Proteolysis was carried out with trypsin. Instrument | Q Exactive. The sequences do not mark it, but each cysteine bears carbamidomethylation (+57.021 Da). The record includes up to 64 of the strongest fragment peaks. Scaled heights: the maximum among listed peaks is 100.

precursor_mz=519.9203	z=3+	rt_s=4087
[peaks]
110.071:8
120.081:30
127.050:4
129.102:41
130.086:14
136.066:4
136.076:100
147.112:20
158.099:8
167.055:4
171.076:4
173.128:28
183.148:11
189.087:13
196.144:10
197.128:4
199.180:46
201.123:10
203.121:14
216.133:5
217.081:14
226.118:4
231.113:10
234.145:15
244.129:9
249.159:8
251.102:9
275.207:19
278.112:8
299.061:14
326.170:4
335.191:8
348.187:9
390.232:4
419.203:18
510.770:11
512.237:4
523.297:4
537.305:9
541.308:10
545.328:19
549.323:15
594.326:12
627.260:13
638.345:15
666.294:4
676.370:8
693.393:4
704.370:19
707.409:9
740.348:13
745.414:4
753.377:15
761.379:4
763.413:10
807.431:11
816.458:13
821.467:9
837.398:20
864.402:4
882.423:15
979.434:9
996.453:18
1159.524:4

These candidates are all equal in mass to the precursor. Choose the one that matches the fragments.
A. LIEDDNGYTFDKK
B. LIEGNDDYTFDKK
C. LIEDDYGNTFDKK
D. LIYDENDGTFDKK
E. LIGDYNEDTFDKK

E, that is, LIGDYNEDTFDKK.

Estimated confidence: very high
Annotated peaks: immonium F at 120.08, y1-18 at 129.10, y1-17 at 130.09, immonium Y at 136.08, y1 at 147.11, a2 at 199.18, y2 at 275.21, y3 at 390.23, y4 at 537.31, y5 at 638.35, y11^2 at 666.29, y6 at 753.38, y7-18 at 864.40, y7 at 882.42, y8-17 at 979.43, y8 at 996.45, y9 at 1159.52